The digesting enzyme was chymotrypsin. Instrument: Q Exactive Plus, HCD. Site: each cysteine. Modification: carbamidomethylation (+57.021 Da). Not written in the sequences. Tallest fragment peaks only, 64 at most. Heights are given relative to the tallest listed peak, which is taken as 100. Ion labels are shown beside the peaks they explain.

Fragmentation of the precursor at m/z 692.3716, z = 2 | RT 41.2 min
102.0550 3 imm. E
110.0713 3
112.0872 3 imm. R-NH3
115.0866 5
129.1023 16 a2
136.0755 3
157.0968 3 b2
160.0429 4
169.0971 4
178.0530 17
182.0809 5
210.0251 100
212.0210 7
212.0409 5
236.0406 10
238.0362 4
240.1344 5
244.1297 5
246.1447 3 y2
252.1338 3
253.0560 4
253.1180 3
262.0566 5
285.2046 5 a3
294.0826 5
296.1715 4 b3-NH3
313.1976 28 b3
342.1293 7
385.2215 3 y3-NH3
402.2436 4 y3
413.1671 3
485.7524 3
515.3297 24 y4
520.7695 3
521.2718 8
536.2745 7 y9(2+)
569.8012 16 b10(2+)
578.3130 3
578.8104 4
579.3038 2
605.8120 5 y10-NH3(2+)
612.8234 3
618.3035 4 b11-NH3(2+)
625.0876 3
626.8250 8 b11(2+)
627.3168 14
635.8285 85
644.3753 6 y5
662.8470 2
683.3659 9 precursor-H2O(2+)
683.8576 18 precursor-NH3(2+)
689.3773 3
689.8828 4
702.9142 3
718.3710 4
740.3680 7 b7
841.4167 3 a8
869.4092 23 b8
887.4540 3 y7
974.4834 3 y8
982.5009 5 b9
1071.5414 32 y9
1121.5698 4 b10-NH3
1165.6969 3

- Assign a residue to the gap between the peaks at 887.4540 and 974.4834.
  Observed difference: 87.0294. Matching residue: serine (S). Residue mass: 87.0320.

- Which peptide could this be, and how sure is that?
  VGRPSNEELRNL (confidence 99%)

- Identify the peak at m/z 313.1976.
  Ion: b3. m/z: 313.1976. Corresponds to the first 3 residues (VGR), charge 1+.

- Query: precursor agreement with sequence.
  The mass error is +1.5 ppm, as the calculated m/z is 692.3706.